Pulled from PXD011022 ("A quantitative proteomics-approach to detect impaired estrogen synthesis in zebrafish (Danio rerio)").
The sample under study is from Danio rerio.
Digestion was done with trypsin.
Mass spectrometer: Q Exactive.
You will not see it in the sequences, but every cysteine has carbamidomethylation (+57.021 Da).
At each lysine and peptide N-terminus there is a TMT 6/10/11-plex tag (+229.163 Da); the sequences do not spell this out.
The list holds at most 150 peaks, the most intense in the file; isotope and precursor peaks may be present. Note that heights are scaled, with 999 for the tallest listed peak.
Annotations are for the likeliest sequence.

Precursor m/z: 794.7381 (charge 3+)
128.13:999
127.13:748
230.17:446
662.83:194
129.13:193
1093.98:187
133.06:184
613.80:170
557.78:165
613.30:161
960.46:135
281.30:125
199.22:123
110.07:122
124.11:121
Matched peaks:
110.07,imm H
127.13,reporter
128.13,reporter
129.13,reporter
133.06,y1
230.17,cleaved tag
613.30,b8 2+
613.80,b8 2+ M+1
662.83,b9 2+
960.46,b6
Proposed peptides:
  EENLNMHQVLDQTLLELN: toss-up
Measured neutral mass: 2381.192 Da